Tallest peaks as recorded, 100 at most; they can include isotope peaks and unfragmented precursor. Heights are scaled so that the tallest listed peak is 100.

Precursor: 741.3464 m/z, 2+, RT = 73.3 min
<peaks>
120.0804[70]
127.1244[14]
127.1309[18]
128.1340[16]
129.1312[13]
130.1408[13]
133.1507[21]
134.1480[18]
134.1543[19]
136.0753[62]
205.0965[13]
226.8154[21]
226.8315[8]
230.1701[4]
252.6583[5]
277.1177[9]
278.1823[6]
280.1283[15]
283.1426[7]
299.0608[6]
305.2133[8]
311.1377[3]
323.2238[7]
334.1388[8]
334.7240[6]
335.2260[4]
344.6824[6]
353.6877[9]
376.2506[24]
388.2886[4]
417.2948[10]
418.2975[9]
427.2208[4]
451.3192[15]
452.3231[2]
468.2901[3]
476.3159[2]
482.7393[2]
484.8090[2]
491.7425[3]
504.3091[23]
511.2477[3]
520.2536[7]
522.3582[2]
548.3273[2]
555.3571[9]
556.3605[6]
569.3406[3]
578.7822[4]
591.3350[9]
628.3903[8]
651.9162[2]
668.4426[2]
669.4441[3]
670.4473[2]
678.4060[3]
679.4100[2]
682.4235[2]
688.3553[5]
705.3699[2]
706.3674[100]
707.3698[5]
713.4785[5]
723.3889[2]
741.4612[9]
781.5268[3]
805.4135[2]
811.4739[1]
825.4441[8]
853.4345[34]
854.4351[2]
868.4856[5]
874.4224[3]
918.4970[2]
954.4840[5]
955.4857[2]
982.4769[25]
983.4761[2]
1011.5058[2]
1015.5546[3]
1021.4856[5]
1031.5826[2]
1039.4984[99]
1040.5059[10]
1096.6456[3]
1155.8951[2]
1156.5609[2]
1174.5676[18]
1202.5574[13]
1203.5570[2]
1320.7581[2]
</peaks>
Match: (tmtpro)-AQSDFEGYFGG, 99%
Molecular formula: C61[13C]7H93N13[15N]2O22
Error: -0.9 ppm
Share of listed intensity explained: 75%
Bond coverage: 8 of 10
From protein: Mannose-1-phosphate guanyltransferase (Bd1685, Q6MME9)
Residues: 340-350
Species: Bdellovibrio bacteriovorus
Stretches of unproven order: F9-G11
Fragment matches: 280.1283 y3 +FGG, 376.2506 b1 +(tmtpro)-A, 504.3091 b2 +Q, 591.3350 b3 +S, 706.3674 b4 +D, 853.4345 b5 +F, 982.4769 b6 +E, 1039.4984 b7 +G, 1202.5574 b8 +Y, 688.3553 b4-H2O, 1021.4856 b7-H2O, 476.3159 a2, 825.4441 a5, 954.4840 a6, 1011.5058 a7, 1174.5676 a8, 205.0965 internal FG, 277.1177 internal FE, 283.1426 internal YF-CO, 311.1377 internal YF, 334.1388 internal FEG, 120.0804 F immonium, 136.0753 Y immonium, 305.2133 intact tag, 127.1244 reporter ion, 127.1309 reporter ion, 128.1340 reporter ion, 129.1312 reporter ion, 130.1408 reporter ion, 133.1507 reporter ion, 134.1480 reporter ion, 134.1543 reporter ion, 707.3698 b4 isotope, 854.4351 b5 isotope, 955.4857 a6 isotope, 983.4761 b6 isotope, 1040.5059 b7 isotope, 1203.5570 b8 isotope

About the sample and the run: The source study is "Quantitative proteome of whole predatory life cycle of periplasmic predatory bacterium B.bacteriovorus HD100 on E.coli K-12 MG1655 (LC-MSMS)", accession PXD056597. The material is from Bdellovibrio bacteriovorus HD100. Sample details: strain: HD100 and K-12 MG1655; material: cell pellet; genotype: wild type; medium: Ca/HEPES buffer. Protein digestion was performed with trypsin. Acquisition instrument: Orbitrap Fusion Lumos.